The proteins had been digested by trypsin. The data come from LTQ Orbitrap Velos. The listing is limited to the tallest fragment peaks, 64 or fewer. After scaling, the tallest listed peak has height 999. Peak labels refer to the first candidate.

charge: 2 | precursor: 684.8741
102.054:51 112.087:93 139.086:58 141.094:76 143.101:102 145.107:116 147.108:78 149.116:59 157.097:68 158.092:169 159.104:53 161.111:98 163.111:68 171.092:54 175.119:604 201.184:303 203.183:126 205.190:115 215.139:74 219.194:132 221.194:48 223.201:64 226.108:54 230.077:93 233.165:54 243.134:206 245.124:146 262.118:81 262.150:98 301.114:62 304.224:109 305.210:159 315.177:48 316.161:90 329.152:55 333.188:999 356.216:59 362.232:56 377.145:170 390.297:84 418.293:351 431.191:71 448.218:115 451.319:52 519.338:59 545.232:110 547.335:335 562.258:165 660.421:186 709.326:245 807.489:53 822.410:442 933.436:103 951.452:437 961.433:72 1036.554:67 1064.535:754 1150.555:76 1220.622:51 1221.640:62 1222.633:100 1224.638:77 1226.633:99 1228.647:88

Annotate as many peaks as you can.
102.054 is Imm-E; 112.087 is Imm-R-17; 158.092 is y1-17; 175.119 is y1; 215.139 is internal-EL-28; 230.077 is internal-ND; 243.134 is internal-EL; 245.124 is y2-17; 262.118 is internal-FN; 262.150 is y2; 301.114 is internal-NDA; 305.210 is tag ion; 315.177 is y3-18; 316.161 is y3-17; 333.188 is y3; 377.145 is internal-FND; 390.297 is a1; 418.293 is b1; 431.191 is y4-17; 448.218 is y4; 519.338 is a2; 545.232 is y5-17; 547.335 is b2; 562.258 is y5; 660.421 is b3; 709.326 is y6; 807.489 is b4; 822.410 is y7; 933.436 is y8-18; 951.452 is y8; 1036.554 is b6

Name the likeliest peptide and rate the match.
[iTRAQ8plex]-IELFNDASR
Posterior probability: 99%

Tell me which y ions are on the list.
y1, y2, y3, y4, y5, y6, y7 and y8.